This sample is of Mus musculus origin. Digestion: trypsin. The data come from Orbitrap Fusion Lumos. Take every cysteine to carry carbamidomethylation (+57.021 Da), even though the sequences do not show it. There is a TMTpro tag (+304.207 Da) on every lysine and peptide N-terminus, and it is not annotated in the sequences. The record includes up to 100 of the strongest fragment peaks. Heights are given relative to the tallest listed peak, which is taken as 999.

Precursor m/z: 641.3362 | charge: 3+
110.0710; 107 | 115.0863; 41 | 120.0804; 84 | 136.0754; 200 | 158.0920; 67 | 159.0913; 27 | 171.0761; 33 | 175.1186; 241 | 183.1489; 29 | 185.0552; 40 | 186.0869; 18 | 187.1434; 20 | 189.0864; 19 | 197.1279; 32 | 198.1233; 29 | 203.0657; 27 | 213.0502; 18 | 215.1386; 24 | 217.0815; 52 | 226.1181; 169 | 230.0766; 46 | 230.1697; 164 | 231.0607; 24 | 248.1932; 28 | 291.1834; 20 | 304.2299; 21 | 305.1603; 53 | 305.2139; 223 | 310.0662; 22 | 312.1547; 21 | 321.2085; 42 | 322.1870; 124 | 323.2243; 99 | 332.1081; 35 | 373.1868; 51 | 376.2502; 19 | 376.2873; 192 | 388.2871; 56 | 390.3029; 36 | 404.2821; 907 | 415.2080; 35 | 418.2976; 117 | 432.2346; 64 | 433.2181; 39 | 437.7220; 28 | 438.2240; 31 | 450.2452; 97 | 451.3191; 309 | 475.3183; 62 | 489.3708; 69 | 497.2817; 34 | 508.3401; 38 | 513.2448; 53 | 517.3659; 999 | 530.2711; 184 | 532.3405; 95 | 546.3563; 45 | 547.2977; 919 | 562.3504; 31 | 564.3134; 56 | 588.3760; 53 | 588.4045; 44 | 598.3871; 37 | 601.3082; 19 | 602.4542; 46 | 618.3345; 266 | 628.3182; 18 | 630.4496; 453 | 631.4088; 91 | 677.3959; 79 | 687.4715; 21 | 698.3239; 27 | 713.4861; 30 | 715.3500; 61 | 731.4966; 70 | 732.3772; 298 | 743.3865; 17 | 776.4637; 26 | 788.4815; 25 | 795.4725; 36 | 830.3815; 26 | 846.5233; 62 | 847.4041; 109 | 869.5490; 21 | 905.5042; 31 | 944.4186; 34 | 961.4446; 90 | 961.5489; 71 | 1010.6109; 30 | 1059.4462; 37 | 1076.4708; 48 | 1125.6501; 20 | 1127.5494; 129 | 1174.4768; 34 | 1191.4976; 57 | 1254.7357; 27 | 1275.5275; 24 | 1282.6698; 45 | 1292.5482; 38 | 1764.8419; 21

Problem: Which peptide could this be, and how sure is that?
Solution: {"VILTDDNDNAPQFR": "99%"}

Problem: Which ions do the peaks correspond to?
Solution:
b2+: 517.3659
y4+: 547.2977
b1+: 404.2821
b3+: 630.4496
y6+: 732.3772
y5+: 618.3345
y1+: 175.1186
whole tag: 305.2139
a1+: 376.2873
y4-NH3+: 530.2711
internal PQ: 226.1181
y2+: 322.1870
y7+: 847.4041
y3+: 450.2452
y8+: 961.4446
immonium F: 120.0804
b6+: 961.5489
b4+: 731.4966
a2+: 489.3708
y1-NH3+: 158.0920
y3-H2O+: 432.2346
b5+: 846.5233
y6-NH3+: 715.3500
y10+: 1191.4976
y2-NH3+: 305.1603
internal TD: 217.0815
internal PQF: 373.1868
y9+: 1076.4708
internal DN: 230.0766
a3+: 602.4542
y3-NH3+: 433.2181
y11+: 1292.5482
y9-NH3+: 1059.4462
internal TDD: 332.1081
y10-NH3+: 1174.4768
y8-NH3+: 944.4186
internal LT-H2O: 197.1279
b4-H2O+: 713.4861
internal PQ-CO: 198.1233
internal DD-CO: 203.0657
y7-NH3+: 830.3815
internal DD: 231.0607
internal LT: 215.1386
y11-NH3+: 1275.5275
internal LT-CO: 187.1434
y5-NH3+: 601.3082
internal TD-CO: 189.0864
internal NA: 186.0869

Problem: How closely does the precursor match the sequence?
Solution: By calculation the m/z is 641.3361, which means an error of +0.1 ppm.